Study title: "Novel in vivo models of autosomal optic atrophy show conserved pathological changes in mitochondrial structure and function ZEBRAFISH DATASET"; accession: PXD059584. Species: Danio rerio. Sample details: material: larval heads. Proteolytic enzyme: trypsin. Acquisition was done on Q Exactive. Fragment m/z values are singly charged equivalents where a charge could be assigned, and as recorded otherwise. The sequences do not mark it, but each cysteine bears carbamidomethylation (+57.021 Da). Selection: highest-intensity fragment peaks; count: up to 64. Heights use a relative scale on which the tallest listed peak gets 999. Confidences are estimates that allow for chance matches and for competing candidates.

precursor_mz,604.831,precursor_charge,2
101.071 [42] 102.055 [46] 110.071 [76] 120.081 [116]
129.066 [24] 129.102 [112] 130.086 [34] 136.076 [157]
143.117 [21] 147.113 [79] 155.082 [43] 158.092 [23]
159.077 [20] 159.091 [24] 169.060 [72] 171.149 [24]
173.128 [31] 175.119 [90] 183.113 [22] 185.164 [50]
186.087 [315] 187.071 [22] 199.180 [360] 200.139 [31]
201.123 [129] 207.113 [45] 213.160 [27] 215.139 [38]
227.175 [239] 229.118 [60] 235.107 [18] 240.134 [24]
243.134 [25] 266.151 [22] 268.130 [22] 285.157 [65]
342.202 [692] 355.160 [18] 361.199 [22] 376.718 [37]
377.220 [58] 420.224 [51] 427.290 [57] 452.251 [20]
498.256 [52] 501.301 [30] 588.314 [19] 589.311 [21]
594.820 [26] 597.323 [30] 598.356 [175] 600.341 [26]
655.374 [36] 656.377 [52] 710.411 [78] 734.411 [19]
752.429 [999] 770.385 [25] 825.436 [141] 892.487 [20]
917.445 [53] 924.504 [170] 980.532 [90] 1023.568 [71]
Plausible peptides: {"GQVVDLVHWR": 0.99}
PTMs: none | Elemental formula: C55H85N17O14 | Matched intensity: 23% | Bond coverage: 8 of 9 | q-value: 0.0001 | Precursor neutral mass: 1207.647 Da | Stretches of unproven order: G1-Q2
Peaks accounted for: 186.087: b2, 924.504: y7, 825.436: y6, 175.119: y1, 710.411: y5, 110.071: imm(H), 169.060: b2-17, 1023.568: y8, 285.157: b3, 498.256: y3, 101.071: imm(Q), 597.323: y4, 159.091: imm(W), 158.092: a2, 361.199: y2, 268.130: b3-17